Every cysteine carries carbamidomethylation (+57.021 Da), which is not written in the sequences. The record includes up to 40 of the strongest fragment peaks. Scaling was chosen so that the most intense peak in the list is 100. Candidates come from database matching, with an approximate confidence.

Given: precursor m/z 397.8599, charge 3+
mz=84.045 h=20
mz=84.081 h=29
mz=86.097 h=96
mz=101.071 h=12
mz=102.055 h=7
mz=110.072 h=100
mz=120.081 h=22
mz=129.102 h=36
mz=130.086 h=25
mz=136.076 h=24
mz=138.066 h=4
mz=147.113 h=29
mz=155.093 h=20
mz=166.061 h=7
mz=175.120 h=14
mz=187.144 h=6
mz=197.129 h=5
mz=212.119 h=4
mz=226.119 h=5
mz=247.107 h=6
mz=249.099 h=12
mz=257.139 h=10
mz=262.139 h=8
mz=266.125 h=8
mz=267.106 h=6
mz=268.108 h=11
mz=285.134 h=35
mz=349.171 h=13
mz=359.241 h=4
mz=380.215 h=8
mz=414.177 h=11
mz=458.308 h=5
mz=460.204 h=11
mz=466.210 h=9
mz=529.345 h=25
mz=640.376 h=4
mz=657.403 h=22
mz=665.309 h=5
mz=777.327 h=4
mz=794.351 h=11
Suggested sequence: IFHESTQSDK
Confidence: confident, 99%
Modifications: none
Chemical formula: C51H78N14O19
Theoretical neutral mass: 1190.5568 Da
Mass error: +0.9 ppm
Intensity explained: 74%
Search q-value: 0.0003
Ions assigned: 147.113 is y1 +K; 262.139 is y2 +D; 349.171 is y3 +S; 665.309 is y6 +STQ; 794.351 is y7 +E; 466.210 is y8^2 +H; 129.102 is y1-H2O; 130.086 is y1-NH3; 460.204 is y4-NH3; 777.327 is y7-NH3; 249.099 is int(HE-H2O); 257.139 is int(FH-CO); 267.106 is int(HE); 285.134 is int(FH); 414.177 is int(FHE); 84.045 is E-H2O immonium; 84.081 is K-NH3 immonium; 86.097 is L/I immonium; 101.071 is Q immonium; 102.055 is E immonium; 110.072 is H immonium; 120.081 is F immonium
Likely interfering peptide: HQAVALR, 2+, precursor 397.73. Ions: 175.120 is y1; 266.125 is b2; 359.241 is y3; 458.308 is y4; 529.345 is y5; 657.403 is y6

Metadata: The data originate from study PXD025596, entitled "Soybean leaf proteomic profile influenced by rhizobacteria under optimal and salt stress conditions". The biological material was derived from Glycine max. Sample details: material: leaf; setting: growth chamber, vermiculite; time: 28 days after planting. Proteolysis: trypsin. The instrument in this experiment was Q Exactive HF.